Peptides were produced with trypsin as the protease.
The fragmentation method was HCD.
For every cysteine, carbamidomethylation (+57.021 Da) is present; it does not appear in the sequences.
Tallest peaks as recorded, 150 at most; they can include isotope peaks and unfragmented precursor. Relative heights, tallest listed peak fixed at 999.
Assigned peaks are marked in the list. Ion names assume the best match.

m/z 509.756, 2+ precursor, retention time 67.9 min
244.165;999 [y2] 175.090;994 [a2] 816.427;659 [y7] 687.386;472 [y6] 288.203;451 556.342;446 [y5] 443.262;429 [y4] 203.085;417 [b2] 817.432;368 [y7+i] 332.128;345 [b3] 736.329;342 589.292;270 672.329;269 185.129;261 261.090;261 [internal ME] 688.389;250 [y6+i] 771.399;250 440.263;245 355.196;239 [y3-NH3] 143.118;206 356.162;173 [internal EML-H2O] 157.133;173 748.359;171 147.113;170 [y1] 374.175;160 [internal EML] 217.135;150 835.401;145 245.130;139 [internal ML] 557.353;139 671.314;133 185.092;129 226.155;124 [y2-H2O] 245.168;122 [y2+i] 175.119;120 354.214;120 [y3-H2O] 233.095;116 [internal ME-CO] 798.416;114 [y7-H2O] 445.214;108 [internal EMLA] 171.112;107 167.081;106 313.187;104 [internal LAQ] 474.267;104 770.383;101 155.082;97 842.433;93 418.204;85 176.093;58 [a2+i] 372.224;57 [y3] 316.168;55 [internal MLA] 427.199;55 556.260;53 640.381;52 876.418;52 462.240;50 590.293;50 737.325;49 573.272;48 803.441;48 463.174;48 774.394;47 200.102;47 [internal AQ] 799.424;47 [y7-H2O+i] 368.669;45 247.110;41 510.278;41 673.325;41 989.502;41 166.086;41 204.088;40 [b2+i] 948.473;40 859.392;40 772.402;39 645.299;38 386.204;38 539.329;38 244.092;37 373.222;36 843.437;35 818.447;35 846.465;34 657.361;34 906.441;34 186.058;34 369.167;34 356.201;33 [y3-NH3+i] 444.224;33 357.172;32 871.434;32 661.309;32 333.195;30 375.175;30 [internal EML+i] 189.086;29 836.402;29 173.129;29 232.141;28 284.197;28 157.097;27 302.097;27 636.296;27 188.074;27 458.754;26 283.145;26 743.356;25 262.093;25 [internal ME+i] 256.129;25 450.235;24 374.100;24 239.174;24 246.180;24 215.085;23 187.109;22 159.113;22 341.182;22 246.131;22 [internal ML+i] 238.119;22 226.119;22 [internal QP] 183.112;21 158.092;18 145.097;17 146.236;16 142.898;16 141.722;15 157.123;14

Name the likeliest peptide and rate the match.
#1 AMEMLAQPK | almost certain, 99%
Apparently also in the isolation window: LAVM(+15.99)DADLR [z=2] - 175.119 y1, 185.129 b2, 284.197 b3, 288.203 y2, 474.267 y4, 589.292 y5, 736.329 y6, 835.401 y7, 906.441 y8